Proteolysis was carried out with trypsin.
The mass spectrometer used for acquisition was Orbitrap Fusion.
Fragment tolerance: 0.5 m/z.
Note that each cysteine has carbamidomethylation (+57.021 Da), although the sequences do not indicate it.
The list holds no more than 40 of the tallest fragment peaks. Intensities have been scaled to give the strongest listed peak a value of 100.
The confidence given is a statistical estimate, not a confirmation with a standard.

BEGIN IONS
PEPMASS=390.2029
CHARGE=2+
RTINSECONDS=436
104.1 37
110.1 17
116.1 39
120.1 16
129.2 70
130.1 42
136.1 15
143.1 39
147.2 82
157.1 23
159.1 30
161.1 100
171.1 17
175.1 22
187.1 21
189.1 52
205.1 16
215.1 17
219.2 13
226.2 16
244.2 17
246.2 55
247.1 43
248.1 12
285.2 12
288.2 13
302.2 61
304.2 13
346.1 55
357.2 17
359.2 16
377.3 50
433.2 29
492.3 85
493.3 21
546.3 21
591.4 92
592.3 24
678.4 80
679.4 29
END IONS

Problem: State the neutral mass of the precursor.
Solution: A neutral mass of 778.391 Da follows from (m/z − 1.00728) × 2.

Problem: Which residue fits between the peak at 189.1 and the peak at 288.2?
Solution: Gap 99.1: valine (V), residue mass 99.1.

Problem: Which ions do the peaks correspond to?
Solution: y1 +K = 147.2, y2 +V = 246.2, y3 +M = 377.3, y4 +D = 492.3, y5 +V = 591.4, y6 +S = 678.4, b2 +TS = 189.1, b3 +V = 288.2, y1-H2O = 129.2, y3-H2O = 359.2, b2-H2O = 171.1, a2 = 161.1, imm. M = 104.1, y4 iso1 = 493.3, y5 iso1 = 592.3, y6 iso1 = 679.4

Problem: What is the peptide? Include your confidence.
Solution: TSVDMVK
How sure: 99%